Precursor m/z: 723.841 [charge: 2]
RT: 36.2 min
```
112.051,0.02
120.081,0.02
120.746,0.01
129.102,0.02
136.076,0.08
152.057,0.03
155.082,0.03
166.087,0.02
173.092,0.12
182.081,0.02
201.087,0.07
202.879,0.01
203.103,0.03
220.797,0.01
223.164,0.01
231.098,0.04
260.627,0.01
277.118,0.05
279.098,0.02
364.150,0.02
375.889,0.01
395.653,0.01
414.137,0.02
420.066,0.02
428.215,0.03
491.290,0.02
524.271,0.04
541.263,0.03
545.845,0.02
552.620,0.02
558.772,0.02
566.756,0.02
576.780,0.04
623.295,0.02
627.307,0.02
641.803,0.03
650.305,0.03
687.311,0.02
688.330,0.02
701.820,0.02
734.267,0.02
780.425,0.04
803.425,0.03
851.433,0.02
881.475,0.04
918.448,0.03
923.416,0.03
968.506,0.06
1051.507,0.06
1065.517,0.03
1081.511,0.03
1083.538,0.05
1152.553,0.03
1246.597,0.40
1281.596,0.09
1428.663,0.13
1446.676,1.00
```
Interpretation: AEYDSTKQKTEF [0.99]
PTMs: none
Calculated monoisotopic mass: 1445.6674 Da
Protein match: 1-phosphatidylinositol 4,5-bisphosphate phosphodiesterase gamma-1 (PLCG1, P19174)
Organism: Homo sapiens
Annotated peaks: 166.09 (y1); 524.27 (y4); 780.43 (y6); 881.48 (y7); 968.51 (y8); 1083.54 (y9); 1246.60 (y10); 688.33 (y11(2+)); 201.09 (b2); 364.15 (b3); 923.42 (b8); 1051.51 (b9); 1152.55 (b10); 576.78 (b10(2+)); 1281.60 (b11); 277.12 (y2-18); 1065.52 (y9-18); 173.09 (a2); 1446.68 (prec); 203.10 (internal TE-28); 231.10 (internal TE); 279.10 (internal YD); 120.08 (Imm-F); 136.08 (Imm-Y)

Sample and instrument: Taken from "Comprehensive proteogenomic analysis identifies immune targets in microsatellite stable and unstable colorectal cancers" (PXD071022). Sampled organism(s): Homo sapiens. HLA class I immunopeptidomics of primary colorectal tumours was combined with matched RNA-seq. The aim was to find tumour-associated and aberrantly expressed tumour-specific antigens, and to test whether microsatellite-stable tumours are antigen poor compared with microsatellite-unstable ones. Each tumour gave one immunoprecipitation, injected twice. Sample conditions: material: primary tumor tissue (sigmoid colon); clinical group: colon adenocarcinoma; extract: HLA class I peptides (W6/32 immunoprecipitation). Enzyme field: none; sample not digested. Acquisition was done on Orbitrap Ascend.